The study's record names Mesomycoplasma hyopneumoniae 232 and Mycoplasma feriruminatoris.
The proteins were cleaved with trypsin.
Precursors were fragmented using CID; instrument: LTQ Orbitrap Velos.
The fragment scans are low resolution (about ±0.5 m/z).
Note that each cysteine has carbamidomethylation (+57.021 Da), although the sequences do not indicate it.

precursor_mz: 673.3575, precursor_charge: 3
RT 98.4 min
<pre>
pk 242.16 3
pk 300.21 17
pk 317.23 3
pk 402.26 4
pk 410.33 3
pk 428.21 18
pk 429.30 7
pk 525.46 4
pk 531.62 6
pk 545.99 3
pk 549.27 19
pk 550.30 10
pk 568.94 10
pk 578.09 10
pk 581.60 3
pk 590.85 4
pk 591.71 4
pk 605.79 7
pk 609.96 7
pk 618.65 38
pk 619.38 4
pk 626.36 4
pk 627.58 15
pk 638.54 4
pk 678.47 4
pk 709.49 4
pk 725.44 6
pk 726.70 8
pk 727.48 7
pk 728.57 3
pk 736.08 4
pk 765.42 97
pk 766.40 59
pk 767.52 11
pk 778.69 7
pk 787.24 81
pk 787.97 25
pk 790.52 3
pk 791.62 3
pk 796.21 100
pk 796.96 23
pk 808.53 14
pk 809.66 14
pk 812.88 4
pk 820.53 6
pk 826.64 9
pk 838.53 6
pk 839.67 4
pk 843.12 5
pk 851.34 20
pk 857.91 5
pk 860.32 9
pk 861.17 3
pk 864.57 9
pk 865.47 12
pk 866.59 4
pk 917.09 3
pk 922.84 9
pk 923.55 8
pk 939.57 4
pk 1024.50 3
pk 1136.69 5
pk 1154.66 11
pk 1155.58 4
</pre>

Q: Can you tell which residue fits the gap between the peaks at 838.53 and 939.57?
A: The separation is 101.04, consistent with threonine (T) at residue mass 101.05.

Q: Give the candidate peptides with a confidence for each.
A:
1) DALQPLSITNTVSEFNIR, 0.99

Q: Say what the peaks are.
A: [(300.21, "b3"), (402.26, "y3"), (410.33, "b4-H2O"), (428.21, "b4"), (429.30, "b4 13C"), (549.27, "y4"), (568.94, "b11-H2O²⁺"), (578.09, "b11²⁺"), (590.85, "y10²⁺"), (618.65, "b12-H2O²⁺"), (627.58, "b12²⁺"), (678.47, "y5"), (725.44, "b7"), (765.42, "y6"), (766.40, "y6 13C"), (787.24, "y14-H2O²⁺"), (796.21, "y14²⁺"), (820.53, "b8-H2O"), (838.53, "b8"), (839.67, "b8 13C"), (860.32, "y15²⁺"), (864.57, "y7"), (922.84, "b17²⁺"), (939.57, "b9"), (1154.66, "b11"), (1155.58, "b11 13C")]

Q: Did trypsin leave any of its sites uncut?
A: None were missed.

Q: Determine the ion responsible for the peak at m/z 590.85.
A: mz=590.85; ion=y10²⁺; description=the last 10 residues (TNTVSEFNIR), charge 2+

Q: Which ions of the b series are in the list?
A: b3, b4, b7, b8, b9, b11, b12 and b17.